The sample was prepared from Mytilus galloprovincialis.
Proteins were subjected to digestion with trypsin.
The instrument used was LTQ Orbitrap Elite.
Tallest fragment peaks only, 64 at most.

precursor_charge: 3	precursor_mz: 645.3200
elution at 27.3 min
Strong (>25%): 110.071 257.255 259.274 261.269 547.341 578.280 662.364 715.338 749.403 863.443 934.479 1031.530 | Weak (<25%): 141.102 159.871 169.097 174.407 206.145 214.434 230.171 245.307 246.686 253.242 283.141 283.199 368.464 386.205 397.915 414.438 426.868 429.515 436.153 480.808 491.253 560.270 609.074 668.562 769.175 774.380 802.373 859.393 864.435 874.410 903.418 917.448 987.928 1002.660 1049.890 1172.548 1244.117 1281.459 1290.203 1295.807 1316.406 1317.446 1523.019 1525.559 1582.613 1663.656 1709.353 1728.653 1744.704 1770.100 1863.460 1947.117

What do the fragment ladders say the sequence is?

Precursor (3+) at m/z 645.3200: neutral mass 1932.938 Da.

y series, C-terminal residue first, counted from water plus a proton (19.018):
y ion 547.341: +528.323 = a stretch of undetermined residues
y ion 662.364: +115.023 = D
y ion 749.403: +87.039 = S
y ion 863.443: +114.040 = N
y ion 934.479: +71.036 = A
y ion 1031.530: +97.051 = P
Whole peptide (MH+) minus the last y ion: 902.42 = a stretch of undetermined residues

In the b series, reading runs from the N-terminus and begins at a proton (1.007):
b2 491.253: +490.246 = a gap that could be C(+57.02) + T, or M(+15.99) + N, after taking off the terminal +229.16
b3 578.280: +87.027 = S
b4 715.338: +137.058 = H
b5 802.373: +87.035 = S
b6 903.418: +101.045 = T

From these steps alone: <490.246>SHSTPANSD<528.323>.

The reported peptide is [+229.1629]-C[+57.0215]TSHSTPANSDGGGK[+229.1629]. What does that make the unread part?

The gap of 490.246 is [+229.1629]-C[+57.0215]T, calculated 490.241.
The gap of 528.323 is GGGK[+229.1629], calculated 528.322.
Whole peptide: calculated 1932.937 Da, measured 1932.938.

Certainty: high, 99%
Peak identities:
imm. H	110.07
int(PA-CO)	141.10
int(PA)	169.10
tag ion	230.17
int(PAN)	283.14
b2	491.25
y4	547.34
b3-H2O	560.27
b3	578.28
y5	662.36
b4	715.34
y6	749.40
a5	774.38
b5	802.37
y7	863.44
b6	903.42
y8-NH3	917.45
y8	934.48
y9	1031.53